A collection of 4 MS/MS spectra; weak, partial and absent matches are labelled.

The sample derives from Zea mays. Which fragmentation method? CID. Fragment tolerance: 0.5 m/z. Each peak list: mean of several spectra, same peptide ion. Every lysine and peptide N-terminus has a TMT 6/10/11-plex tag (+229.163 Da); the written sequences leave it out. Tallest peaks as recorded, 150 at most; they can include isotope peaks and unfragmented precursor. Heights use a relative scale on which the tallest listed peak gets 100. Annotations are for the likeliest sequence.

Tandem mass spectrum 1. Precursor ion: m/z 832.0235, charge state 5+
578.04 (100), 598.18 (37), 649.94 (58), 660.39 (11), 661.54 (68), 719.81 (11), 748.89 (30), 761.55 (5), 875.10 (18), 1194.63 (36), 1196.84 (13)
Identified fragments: y4 (661.54), y9 (1194.63), y9²⁺ (598.18), y11²⁺ (719.81), b9²⁺ (578.04)
Proposed sequence: RPEEIGAGDQGHMFGYATDETPELMPLSHVLATK
ID confidence: low

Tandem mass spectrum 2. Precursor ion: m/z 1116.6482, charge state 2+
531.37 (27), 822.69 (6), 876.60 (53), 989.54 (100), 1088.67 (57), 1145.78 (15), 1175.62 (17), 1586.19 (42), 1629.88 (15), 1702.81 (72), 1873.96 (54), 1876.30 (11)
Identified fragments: y14 (1629.88), y16 (1873.96), b6 (876.60), b7 (989.54), b8 (1088.67), b9 (1175.62), b14 (1702.81)
Proposed sequence: EPFTATIVSVESLVGPK
ID confidence: high
Bond coverage: 7 of 16

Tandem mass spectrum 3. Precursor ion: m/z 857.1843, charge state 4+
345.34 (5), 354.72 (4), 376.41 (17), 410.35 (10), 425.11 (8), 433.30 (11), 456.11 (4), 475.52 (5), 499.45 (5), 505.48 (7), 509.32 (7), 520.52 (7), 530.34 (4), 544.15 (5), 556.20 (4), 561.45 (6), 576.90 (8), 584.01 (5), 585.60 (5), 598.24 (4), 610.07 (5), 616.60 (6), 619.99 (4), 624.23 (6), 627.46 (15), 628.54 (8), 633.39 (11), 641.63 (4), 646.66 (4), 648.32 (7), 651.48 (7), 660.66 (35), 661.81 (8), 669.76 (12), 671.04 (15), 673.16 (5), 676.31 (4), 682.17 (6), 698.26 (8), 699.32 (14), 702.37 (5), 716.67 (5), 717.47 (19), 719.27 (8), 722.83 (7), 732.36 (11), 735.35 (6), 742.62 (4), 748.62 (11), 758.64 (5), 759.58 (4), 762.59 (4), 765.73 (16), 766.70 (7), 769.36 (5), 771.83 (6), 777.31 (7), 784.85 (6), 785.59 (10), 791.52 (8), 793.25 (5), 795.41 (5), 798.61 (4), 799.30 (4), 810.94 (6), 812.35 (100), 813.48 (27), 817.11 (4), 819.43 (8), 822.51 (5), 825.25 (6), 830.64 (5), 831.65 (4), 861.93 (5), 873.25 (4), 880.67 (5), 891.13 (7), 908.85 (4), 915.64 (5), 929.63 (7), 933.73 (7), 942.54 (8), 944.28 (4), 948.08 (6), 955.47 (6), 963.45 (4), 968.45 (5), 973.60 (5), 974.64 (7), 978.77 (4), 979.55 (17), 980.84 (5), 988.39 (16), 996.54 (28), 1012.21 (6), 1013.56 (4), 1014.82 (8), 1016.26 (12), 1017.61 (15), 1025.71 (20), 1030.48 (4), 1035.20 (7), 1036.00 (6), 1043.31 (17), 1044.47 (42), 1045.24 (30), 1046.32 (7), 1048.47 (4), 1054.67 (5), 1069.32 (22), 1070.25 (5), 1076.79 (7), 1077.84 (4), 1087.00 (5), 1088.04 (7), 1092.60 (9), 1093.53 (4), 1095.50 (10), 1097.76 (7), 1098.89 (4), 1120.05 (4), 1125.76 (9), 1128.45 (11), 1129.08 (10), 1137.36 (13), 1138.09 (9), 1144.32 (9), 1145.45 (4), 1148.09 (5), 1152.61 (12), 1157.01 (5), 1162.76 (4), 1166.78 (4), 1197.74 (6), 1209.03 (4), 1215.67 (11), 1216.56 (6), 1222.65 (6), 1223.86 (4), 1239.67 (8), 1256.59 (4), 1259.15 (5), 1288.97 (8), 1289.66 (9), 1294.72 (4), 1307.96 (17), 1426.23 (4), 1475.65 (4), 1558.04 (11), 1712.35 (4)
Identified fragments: y1 (376.41), y3 (633.39), y6 (996.54), y9²⁺ (627.46), y10²⁺ (671.04), y16²⁺ (1016.26), y17²⁺ (1044.47), y21²⁺ (1259.15), y22²⁺ (1307.96), b4 (699.32), b5 (812.35), b9 (1239.67), b21²⁺ (1215.67), b22²⁺ (1288.97), b5-NH3 (795.41), b9-NH3 (1222.65), y7 or b7 (1095.50), y19²⁺ or b19²⁺ (1137.36), y8 or b8 (1152.61), b5 iso1 (813.48)
Proposed sequence: NPEEIPWGSVGAEYVVESTGVFTDQEK
ID confidence: very high
Bond coverage: 12 of 26

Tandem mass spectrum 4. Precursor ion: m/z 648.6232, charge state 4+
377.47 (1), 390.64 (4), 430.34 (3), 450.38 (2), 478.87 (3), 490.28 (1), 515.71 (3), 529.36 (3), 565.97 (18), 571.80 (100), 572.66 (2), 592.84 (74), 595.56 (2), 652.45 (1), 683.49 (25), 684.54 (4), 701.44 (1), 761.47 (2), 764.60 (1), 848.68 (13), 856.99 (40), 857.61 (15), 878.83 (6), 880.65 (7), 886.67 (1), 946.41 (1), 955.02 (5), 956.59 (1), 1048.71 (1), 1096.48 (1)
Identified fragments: y7²⁺ (450.38), y8²⁺ (478.87), y10²⁺ (592.84), y13³⁺ (515.71), y15²⁺ (856.99), y15³⁺ (571.80), y17²⁺ (955.02), b4 (683.49), y3-H2O (529.36), y15-H2O³⁺ (565.97), b4 iso1 (684.54)
Proposed sequence: QLVLPVPAFNVIN[Deamidated]GGSHAGNK
ID confidence: moderate
Other contenders: QLVLPVPAFN[Deamidated]VINGGSHAGNK [very low]
The doubt is over which residue is modified.